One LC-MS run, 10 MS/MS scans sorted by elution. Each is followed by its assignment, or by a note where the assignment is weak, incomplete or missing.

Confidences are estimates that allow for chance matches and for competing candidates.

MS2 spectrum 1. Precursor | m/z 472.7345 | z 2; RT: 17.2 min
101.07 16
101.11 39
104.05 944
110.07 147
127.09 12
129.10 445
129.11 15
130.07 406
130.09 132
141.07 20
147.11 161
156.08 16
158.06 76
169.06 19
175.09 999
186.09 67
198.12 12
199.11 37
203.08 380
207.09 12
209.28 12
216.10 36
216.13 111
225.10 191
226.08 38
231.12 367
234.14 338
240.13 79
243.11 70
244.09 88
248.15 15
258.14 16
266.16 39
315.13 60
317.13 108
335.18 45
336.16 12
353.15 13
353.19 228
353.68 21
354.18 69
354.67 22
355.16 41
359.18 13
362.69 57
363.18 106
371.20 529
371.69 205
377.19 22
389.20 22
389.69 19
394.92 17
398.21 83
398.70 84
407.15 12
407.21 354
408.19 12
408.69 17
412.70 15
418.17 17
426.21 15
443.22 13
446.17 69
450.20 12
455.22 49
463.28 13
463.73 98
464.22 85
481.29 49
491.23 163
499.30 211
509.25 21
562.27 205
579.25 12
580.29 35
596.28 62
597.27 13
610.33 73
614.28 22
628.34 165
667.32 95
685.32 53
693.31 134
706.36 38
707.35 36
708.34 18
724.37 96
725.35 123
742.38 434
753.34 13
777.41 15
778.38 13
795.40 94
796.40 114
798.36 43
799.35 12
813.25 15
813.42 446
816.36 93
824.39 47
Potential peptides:
  MANEKHSK (0.99)
Backbone bonds with an ion: 7 of 7
Order not shown by the fragments: none
Identified fragments:
K immonium 101.11
M immonium 104.05
H immonium 110.07
y1-H2O 129.10
y1-NH3 130.09
y1 147.11
a2 175.09
internal AN 186.09
b2 203.08
internal HS-H2O 207.09
internal NE-CO 216.10
y2-H2O 216.13
internal HS 225.10
internal NE-H2O 226.08
y2 234.14
internal EK-H2O 240.13
internal NE 244.09
internal EK 258.14
internal KH 266.16
internal ANE 315.13
b3 317.13
y3-H2O 353.19
y3-NH3 354.18
y6-H2O²⁺ 362.69
y6-NH3²⁺ 363.18
y3 371.20
y6²⁺ 371.69
y7-H2O²⁺ 398.21
y7-NH3²⁺ 398.70
y7²⁺ 407.21
a4 418.17
internal ANEK 443.22
b4 446.17
precursor-H2O²⁺ 463.73
precursor-NH3²⁺ 464.22
y4-H2O 481.29
y4 499.30
internal NEKH 509.25
y5-H2O 610.33
y5 628.34
b6-H2O 693.31
y6-H2O 724.37
y6-NH3 725.35
y6 742.38
y7-H2O 795.40
y7-NH3 796.40
b7 798.36
y7 813.42

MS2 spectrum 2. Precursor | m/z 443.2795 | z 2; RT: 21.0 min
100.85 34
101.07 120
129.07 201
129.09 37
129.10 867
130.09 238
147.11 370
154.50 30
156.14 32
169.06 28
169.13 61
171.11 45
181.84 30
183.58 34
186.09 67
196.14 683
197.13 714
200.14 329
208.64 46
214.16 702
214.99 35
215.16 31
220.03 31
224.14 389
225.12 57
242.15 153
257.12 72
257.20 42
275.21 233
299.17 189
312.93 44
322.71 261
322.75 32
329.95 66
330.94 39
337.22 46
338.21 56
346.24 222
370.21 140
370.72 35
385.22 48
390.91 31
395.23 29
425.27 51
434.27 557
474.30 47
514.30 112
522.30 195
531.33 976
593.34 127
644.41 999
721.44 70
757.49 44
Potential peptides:
  QIIGQAKK (0.99)
Backbone bonds with an ion: 7 of 7
Order not shown by the fragments: none
Identified fragments:
a1 101.07
y1-H2O 129.10
y1-NH3 130.09
y1 147.11
internal IG 171.11
internal GQ 186.09
internal AK 200.14
a2 214.16
b2-H2O 224.14
b2-NH3 225.12
b2 242.15
internal GQA 257.12
y2-H2O 257.20
y2 275.21
internal IGQ 299.17
y6²⁺ 322.71
b3-H2O 337.22
b3-NH3 338.21
y3 346.24
internal IGQA 370.21
internal GQAK 385.22
b4-NH3 395.23
precursor-H2O²⁺ 434.27
y4 474.30
y5-NH3 514.30
b5-H2O 522.30
y5 531.33
b6-H2O 593.34
y6 644.41
y7 757.49

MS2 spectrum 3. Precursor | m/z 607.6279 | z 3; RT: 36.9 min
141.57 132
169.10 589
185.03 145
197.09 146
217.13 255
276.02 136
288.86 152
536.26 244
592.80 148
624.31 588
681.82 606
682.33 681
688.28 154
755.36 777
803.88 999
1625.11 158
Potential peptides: unknown

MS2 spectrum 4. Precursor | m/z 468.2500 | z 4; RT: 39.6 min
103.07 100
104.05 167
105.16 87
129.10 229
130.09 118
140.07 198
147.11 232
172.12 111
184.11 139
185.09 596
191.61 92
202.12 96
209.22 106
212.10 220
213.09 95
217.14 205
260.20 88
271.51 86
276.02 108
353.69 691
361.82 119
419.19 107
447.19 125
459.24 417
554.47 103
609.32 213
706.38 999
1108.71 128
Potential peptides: not identified

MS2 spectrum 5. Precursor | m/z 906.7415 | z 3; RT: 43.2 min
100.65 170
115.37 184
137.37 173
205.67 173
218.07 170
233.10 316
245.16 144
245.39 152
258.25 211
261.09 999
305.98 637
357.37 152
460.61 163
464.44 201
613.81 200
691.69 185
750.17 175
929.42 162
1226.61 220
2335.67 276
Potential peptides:
  MEVGPTM(ox)VGDEQSDPELM(ox)QHLGASK (0.60)
  none of these (0.40)
Identified fragments:
a2 233.10
b2 261.09
y11²⁺ 613.81
y17²⁺ 929.42
y11 1226.61

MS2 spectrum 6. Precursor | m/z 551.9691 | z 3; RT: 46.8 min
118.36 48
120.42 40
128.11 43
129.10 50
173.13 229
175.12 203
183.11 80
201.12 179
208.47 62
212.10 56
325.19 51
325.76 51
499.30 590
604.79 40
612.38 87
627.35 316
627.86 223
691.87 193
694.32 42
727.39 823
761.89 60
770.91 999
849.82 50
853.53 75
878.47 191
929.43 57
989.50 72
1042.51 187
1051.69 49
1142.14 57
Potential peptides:
  LSAEERDQLLPNLR (0.99)
Backbone bonds with an ion: 9 of 13
Order not shown by the fragments: E5-D7, P11-L13
Identified fragments:
a2 173.13
y1 175.12
b2-H2O 183.11
b2 201.12
internal PN 212.10
internal LPN 325.19
y4 499.30
y5 612.38
y10²⁺ 627.35
y11²⁺ 691.87
y12²⁺ 727.39
y13-H2O²⁺ 761.89
y13²⁺ 770.91
y7 853.53
b8 929.43
b9 1042.51

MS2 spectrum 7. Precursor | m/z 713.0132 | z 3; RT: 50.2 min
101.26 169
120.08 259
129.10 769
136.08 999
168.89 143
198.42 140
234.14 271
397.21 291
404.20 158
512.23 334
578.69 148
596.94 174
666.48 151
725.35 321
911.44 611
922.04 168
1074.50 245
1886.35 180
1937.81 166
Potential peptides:
  LGPNDQYKFYSVNVDYSK (0.90)
Backbone bonds with an ion: 6 of 17
Order not shown by the fragments: L1-F9, S11-V12, N13-V14, S17-K18
Identified fragments:
F immonium 120.08
y1-H2O 129.10
Y immonium 136.08
y2 234.14
y3 397.21
y7-NH3²⁺ 404.20
y4 512.23
y6 725.35
y8 911.44
y9 1074.50

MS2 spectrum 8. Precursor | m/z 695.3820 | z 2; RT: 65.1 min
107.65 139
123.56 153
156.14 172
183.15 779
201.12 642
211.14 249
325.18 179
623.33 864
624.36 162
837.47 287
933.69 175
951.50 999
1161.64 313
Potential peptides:
  EVPLNTIIFMGR (0.90)
Backbone bonds with an ion: 4 of 11
Order not shown by the fragments: E1-V2, P3-L4, T6-I7, I8-R12
Identified fragments:
internal PL-CO 183.15
a2 201.12
internal PL 211.14
y5 623.33
y7 837.47
y8 951.50
y10 1161.64

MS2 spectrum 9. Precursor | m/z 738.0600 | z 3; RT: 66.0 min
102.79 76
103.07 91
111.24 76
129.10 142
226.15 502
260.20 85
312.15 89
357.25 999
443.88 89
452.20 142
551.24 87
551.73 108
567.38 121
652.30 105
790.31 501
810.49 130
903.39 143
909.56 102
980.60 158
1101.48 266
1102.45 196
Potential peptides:
  RGTDEC(cam)AIESIAVAATPIPKL (0.90)
Backbone bonds with an ion: 8 of 20
Order not shown by the fragments: R1-A7, E9-I11, A14-T16, P17-I18, K20-L21
Identified fragments:
internal PK 226.15
y2 260.20
y3 357.25
b8²⁺ 452.20
b10-H2O²⁺ 551.24
b10-NH3²⁺ 551.73
y5 567.38
b12²⁺ 652.30
b7 790.31
y8 810.49
b8 903.39
y9 909.56
y10 980.60
b10-H2O 1101.48
b10-NH3 1102.45

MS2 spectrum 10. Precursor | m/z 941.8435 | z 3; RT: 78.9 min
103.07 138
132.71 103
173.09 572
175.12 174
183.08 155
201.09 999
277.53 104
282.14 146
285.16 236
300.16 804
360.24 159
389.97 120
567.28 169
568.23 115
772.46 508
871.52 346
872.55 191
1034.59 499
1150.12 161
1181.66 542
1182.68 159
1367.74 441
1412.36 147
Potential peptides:
  EAVLNGLVATEVLM(ox)WFYVGEIIGKR (0.90)
Backbone bonds with an ion: 9 of 24
Order not shown by the fragments: E1-A2, L4-M14, G19-I22, G23-K24
Identified fragments:
a2 173.09
y1 175.12
b2-H2O 183.08
b2 201.09
b3-H2O 282.14
internal LNG 285.16
b3 300.16
y3 360.24
b6-NH3 567.28
y7 772.46
y8 871.52
y9 1034.59
y10 1181.66
y11 1367.74

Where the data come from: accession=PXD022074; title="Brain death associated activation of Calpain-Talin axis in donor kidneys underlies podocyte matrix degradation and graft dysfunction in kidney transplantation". Organism(s): Homo sapiens. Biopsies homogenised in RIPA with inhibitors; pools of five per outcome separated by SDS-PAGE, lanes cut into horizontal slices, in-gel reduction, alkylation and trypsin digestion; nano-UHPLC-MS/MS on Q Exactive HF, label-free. Sample details: run type: fraction series; material: kidney cortex biopsy, pooled; fraction: gel slice 24. enzyme=trypsin. Run on Q Exactive HF.